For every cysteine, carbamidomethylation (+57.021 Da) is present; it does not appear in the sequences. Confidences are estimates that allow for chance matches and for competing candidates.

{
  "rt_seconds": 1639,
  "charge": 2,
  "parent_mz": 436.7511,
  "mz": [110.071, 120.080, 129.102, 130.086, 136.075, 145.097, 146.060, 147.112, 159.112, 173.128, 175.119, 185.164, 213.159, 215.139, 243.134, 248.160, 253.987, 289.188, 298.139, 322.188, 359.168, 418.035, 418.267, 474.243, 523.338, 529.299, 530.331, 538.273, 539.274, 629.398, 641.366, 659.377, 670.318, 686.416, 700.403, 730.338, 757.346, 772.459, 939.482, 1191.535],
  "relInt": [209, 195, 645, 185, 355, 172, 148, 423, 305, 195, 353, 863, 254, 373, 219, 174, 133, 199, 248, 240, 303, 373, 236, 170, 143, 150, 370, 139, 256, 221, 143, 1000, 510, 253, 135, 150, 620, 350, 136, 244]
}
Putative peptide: NEVLKNR (75%) or GREELLR (5%)
More than one sequence is compatible with the scan.
Ion assignments (first sequence): 175.12 y1 | 530.33 y4 | 629.40 y5

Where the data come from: This one is from Homo sapiens. Cell lysates digested with Lys-C/trypsin using phase-transfer surfactant protocol, peptides fractionated into eight SCX-StageTip fractions, desalted; nanoLC C18 (acetic acid/ACN gradient) on Orbitrap Fusion Lumos, HCD data-dependent MS2. Conditions of this sample: material: cultured cells; health: non-small cell lung cancer; strain: VMRC-LCD; extract: tryptic peptides, SCX-StageTip fractionated. The digest was prepared with trypsin. MS instrument: Orbitrap Fusion Lumos.